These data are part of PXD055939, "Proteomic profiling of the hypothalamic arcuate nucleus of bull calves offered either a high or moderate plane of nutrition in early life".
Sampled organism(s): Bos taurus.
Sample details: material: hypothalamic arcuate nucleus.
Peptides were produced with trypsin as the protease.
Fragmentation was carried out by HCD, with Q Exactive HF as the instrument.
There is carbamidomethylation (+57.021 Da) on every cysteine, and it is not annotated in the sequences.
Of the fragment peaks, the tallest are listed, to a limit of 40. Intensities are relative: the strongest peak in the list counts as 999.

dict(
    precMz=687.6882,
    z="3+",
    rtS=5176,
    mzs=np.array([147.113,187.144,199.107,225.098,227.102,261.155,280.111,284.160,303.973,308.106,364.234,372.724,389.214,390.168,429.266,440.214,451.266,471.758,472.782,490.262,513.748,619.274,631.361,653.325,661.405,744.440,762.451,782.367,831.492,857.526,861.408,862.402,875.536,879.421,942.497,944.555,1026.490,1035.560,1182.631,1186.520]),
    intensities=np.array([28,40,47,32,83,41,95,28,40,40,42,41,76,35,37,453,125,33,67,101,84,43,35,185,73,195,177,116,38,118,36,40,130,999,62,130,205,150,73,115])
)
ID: IIHSPLTICFPEYTGANK (confidence 99%)
Molecular formula: C94H145N23O27S
Calculated mass: 2060.0401 Da
Precursor error: +1.3 ppm
Matched intensity: 89%
Cleavages seen: 13 of 17
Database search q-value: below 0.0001
Species: Bos taurus
Measured neutral mass: 2060.043 Da
Assigned peaks: {"y1+": 147.113, "int PE-CO": 199.107, "int HS": 225.098, "int PE": 227.102, "y2+": 261.155, "int CF-CO": 280.111, "int CF": 308.106, "b3+": 364.234, "b7-H2O++": 372.724, "y4+": 389.214, "int PEY": 390.168, "b8-H2O++": 429.266, "y8++": 440.214, "b4+": 451.266, "y5+": 490.262, "y9++": 513.748, "int PEYTGA": 619.274, "y6+": 653.325, "b6+": 661.405, "b7-H2O+": 744.440, "b7+": 762.451, "y7+": 782.367, "b8-H2O+": 857.526, "y8-H2O+": 861.408, "y8-NH3+": 862.402, "b8+": 875.536, "y8+": 879.421, "y9+": 1026.490, "b9+": 1035.560, "b10+": 1182.631, "y10+": 1186.520}